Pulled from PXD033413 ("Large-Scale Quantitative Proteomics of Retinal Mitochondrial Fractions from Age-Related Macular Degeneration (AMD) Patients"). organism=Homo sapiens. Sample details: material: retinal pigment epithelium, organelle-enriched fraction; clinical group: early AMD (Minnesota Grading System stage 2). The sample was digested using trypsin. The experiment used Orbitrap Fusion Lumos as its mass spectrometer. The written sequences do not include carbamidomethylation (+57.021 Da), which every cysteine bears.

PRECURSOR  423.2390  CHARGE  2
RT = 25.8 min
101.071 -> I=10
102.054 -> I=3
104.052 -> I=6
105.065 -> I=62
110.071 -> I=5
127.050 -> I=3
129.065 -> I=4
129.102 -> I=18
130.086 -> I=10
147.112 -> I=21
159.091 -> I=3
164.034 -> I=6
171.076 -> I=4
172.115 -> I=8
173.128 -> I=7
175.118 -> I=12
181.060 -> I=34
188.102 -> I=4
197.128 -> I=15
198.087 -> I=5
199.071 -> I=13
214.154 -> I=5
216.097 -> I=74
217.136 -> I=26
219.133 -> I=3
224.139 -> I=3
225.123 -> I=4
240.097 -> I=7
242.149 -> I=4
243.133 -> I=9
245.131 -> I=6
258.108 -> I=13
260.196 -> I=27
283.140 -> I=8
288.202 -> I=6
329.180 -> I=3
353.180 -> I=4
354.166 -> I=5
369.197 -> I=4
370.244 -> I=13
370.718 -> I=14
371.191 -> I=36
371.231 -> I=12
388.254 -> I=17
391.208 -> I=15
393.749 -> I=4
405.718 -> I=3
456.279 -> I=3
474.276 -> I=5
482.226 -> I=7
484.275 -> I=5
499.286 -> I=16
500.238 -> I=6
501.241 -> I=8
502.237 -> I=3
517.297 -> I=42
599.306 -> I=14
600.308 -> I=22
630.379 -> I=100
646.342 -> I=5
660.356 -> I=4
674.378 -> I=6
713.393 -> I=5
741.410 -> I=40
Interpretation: SQIEQLK [near certain]
Formula: C36H64N10O13
Monoisotopic mass: 844.4654 Da
Precursor error: -2.3 ppm
Bonds covered: 5 of 6
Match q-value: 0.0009
Protein's organism: Homo sapiens
Fragment annotation:
- 101.071: Imm-Q
- 102.054: Imm-E
- 129.102: y1-H2O
- 130.086: y1-NH3
- 147.112: y1
- 188.102: a2
- 198.087: b2-H2O
- 199.071: b2-NH3
- 214.154: internal-QI-CO
- 216.097: b2
- 225.123: internal-IE-H2O
- 240.097: internal-EQ-H2O
- 242.149: internal-QI
- 243.133: internal-IE
- 258.108: internal-EQ
- 260.196: y2
- 329.180: b3
- 353.180: internal-QIE-H2O
- 370.244: y3-H2O
- 370.718: y6-H2O++
- 371.191: internal-QIE
- 371.231: y3-NH3
- 388.254: y3
- 484.275: internal-IEQL
- 499.286: y4-H2O
- 517.297: y4
- 630.379: y5
- 741.410: y6-NH3